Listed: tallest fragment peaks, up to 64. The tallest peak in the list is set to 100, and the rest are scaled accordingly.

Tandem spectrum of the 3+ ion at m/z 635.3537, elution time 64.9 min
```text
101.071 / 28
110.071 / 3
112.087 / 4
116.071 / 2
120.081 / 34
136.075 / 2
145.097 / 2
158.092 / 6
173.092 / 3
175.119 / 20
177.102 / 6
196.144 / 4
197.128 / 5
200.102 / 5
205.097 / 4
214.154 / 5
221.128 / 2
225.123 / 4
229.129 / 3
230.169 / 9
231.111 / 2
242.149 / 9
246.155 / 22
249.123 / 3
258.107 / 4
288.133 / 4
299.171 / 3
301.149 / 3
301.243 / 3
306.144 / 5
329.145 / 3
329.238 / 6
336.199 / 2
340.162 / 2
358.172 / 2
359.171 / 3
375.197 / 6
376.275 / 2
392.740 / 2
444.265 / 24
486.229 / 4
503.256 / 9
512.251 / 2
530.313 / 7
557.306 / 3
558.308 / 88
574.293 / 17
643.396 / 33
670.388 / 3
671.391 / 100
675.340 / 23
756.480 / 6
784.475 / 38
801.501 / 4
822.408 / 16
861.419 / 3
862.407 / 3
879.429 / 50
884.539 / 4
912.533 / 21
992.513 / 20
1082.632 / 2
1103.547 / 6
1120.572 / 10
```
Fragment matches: 175.119 -> y1 +R | 246.155 -> y2 +A | 375.197 -> y3 +E | 503.256 -> y4 +Q | 574.293 -> y5 +A | 675.340 -> y6 +T | 822.408 -> y7 +F | 879.429 -> y8 +G | 992.513 -> y9 +L | 1120.572 -> y10 +Q | 329.238 -> b1 +[+229.1629]-V | 444.265 -> b2 +D | 558.308 -> b3 +N | 671.391 -> b4 +L | 784.475 -> b5 +L | 912.533 -> b6 +Q | 1082.632 -> b8 +LG | 158.092 -> y1-17 | 229.129 -> y2-17 | 358.172 -> y3-17 | 486.229 -> y4-17 | 861.419 -> y8-18 | 862.407 -> y8-17 | 1103.547 -> y10-17 | 301.243 -> a1 | 530.313 -> a3 | 643.396 -> a4 | 756.480 -> a5 | 884.539 -> a6 | 145.097 -> internal-TA-28 | 173.092 -> internal-TA | 177.102 -> internal-GF-28 | 200.102 -> internal-AQ | 205.097 -> internal-GF | 214.154 -> internal-LQ-28 | 221.128 -> internal-FT-28 | 231.111 -> internal-FT-18 | 242.149 -> internal-LQ | 249.123 -> internal-FT | 258.107 -> internal-QE | 288.133 -> internal-GFT-18 | 299.171 -> internal-QLG | 301.149 -> internal-TAQ | 306.144 -> internal-GFT | 329.145 -> internal-AQE | 101.071 -> imm(Q) | 112.087 -> imm(R-17) | 120.081 -> imm(F) | 230.169 -> intact tag
Likeliest peptide: [+229.1629]-VDNLLQLGFTAQEAR
P(correct): 99%
Not ruled out: n/a
Calculated monoisotopic mass: 1903.0366 Da
Error: +1.4 ppm
Share of listed intensity explained: 94%
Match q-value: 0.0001
Protein's organism: Homo sapiens
Measured neutral mass: 1903.039 Da
Residues whose order the peaks leave open: none

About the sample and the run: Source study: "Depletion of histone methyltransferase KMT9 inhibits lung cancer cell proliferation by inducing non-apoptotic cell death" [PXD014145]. The material is from Homo sapiens. Cells lysed in RapiGest/HEPES, reduced (DTT), alkylated (iodoacetamide), two-step trypsin digestion, iST desalting, TMT-10plex labelling, high-pH reversed-phase fractionation; nanoLC C18 on Q Exactive Plus, DDA top-10. The sample: strain: A549; material: cells; time: 3 days after transfection; medium: DMEM with 10% fetal calf serum; mixed conditions: siControl and siKMT9alpha knock-down, 4 replicates each. Proteins were proteolysed with trypsin. Ions fragmented via HCD.